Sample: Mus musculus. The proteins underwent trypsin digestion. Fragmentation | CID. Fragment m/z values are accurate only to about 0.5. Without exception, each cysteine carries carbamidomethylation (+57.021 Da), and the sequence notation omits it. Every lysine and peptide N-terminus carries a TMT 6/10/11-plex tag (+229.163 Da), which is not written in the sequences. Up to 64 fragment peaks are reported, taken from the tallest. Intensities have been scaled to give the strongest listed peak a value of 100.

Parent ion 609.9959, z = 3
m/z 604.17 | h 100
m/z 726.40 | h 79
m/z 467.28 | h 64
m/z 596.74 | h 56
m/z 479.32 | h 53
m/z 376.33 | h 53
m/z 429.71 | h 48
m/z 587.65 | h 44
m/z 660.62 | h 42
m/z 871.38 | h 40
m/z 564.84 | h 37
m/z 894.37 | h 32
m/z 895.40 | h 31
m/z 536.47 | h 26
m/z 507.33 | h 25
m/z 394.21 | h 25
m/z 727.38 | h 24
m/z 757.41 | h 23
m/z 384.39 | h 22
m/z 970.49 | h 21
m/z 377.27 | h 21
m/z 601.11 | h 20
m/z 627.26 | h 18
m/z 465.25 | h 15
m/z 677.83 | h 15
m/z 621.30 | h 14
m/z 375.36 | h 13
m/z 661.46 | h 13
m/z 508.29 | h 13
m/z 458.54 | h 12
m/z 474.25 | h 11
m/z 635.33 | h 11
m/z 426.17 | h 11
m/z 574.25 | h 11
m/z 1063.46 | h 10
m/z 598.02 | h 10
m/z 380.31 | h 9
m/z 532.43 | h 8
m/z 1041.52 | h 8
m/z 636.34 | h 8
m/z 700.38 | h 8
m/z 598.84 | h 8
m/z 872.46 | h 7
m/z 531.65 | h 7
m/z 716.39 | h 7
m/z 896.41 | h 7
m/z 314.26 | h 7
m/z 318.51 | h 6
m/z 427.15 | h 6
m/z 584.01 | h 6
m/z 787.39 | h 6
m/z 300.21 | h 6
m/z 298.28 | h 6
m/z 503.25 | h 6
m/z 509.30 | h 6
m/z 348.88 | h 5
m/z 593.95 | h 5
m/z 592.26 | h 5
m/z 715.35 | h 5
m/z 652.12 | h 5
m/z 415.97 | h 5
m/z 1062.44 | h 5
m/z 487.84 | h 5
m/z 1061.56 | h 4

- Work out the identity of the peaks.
  474.25 → y4+
700.38 → y6+
757.41 → y7+
871.38 → y8+
970.49 → y9+
1041.52 → y10+
601.11 → y11++
627.26 → b3+
314.26 → b3++
787.39 → b4+
394.21 → b4++
429.71 → b5++
536.47 → b7++
564.84 → b8++
621.30 → b9++
677.83 → b10++
592.26 → y11-H2O++
479.32 → b6++ or y13+++
604.17 → parent-H2O+++
872.46 → y8+ iso1

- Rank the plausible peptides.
  YPHCAVNGLLVAER
Probability correct: 99%

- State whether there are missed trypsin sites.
  Zero.